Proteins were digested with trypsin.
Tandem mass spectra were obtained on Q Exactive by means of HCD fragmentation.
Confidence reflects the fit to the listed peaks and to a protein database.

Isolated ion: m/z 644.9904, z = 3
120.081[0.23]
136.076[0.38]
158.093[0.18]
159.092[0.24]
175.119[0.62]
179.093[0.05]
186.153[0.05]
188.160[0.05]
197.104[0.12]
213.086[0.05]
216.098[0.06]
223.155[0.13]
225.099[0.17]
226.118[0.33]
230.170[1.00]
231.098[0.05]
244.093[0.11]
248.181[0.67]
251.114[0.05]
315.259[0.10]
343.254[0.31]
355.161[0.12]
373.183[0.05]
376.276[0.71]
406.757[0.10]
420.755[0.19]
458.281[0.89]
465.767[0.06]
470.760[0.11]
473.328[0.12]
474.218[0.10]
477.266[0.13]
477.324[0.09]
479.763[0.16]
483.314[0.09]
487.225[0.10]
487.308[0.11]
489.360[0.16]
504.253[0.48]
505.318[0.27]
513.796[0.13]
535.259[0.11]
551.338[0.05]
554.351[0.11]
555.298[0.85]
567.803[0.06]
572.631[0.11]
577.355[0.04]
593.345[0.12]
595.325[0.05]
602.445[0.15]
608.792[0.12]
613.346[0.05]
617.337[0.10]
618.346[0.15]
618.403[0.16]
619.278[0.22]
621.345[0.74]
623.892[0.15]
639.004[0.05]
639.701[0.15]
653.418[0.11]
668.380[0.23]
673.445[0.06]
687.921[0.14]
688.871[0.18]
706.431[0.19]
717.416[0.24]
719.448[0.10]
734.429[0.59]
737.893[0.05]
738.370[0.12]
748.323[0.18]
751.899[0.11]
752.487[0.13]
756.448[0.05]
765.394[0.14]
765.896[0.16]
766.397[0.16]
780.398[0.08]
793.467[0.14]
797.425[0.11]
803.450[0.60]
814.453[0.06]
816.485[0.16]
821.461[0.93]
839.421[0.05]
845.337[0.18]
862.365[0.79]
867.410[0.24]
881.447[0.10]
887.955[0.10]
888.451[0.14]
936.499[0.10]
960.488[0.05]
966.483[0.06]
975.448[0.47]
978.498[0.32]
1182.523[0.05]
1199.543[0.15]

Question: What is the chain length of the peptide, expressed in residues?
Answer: The peptide is 14 residues long.

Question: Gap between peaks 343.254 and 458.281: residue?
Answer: The spacing of 115.027 matches aspartate (D), whose residue mass is 115.027.

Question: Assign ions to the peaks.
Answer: imm Y (136.076), y1-NH3 (158.093), y1 (175.119), internal SH-CO (197.104), internal NT (216.098), internal SH (225.099), whole tag (230.170), internal NE (244.093), a1 (315.259), b1 (343.254), y3-NH3 (373.183), b2 (458.281), b6-H2O++ (470.760), b6++ (479.763), y4-NH3 (487.225), y4 (504.253), a3 (593.345), y5 (619.278), b3 (621.345), a4 (706.431), b4 (734.429), y6 (748.323), a5 (793.467), b5-H2O (803.450), b5 (821.461), y7-NH3 (845.337), y7 (862.365), y8 (975.448), y10-NH3 (1182.523), y10 (1199.543)

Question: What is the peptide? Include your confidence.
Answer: [TMT6plex]-IDYLSHLNEDNNTR (0.99)

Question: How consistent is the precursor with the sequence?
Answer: The calculated m/z equals 644.9919; accordingly, the error equals -2.4 ppm.

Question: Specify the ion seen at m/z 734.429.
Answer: At m/z 734.429: b4, corresponding to the first 4 residues (IDYL), charge 1+.

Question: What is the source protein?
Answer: Cleavage stimulation factor subunit 3 (CSTF3, Q12996), residues 451 to 464.